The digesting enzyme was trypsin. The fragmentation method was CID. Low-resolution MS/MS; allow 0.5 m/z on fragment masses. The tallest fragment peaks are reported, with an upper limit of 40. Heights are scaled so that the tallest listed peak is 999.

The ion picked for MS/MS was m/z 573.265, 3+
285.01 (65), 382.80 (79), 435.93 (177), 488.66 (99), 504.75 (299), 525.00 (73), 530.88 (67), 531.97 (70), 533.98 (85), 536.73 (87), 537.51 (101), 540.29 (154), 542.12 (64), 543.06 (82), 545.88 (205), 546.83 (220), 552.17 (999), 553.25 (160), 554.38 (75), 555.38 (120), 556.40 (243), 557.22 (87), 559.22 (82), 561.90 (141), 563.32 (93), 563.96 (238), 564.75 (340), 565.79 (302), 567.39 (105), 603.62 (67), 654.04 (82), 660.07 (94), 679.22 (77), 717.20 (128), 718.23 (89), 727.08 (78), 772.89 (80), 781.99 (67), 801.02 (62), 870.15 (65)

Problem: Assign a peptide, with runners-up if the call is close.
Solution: M(ox)HYM(ox)DLIQNHIDR
Match probability: 0.98

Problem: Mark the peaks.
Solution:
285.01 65 b2
382.80 79 y6-18^2
435.93 177 ?
488.66 99 ?
504.75 299 y8^2
525.00 73 ?
530.88 67 ?
531.97 70 ?
533.98 85 ?
536.73 87 ?
537.51 101 ?
540.29 154 y4
542.12 64 ?
543.06 82 ?
545.88 205 ?
546.83 220 ?
552.17 999 ?
553.25 160 ?
554.38 75 ?
555.38 120 ?
556.40 243 ?
557.22 87 ?
559.22 82 ?
561.90 141 ?
563.32 93 ?
563.96 238 ?
564.75 340 ?
565.79 302 ?
567.39 105 parent-18^3
603.62 67 ?
654.04 82 ?
660.07 94 ?
679.22 77 ?
717.20 128 y11^2
718.23 89 ?
727.08 78 ?
772.89 80 ?
781.99 67 ?
801.02 62 ?
870.15 65 ?

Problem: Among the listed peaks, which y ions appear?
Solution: y4, y8 and y11.

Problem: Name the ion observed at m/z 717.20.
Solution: What appears at m/z 717.20 is y11^2, namely the last 11 residues (YMDLIQNHIDR), charge 2+.

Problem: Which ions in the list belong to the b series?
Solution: b2.

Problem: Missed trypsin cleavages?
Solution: No, none.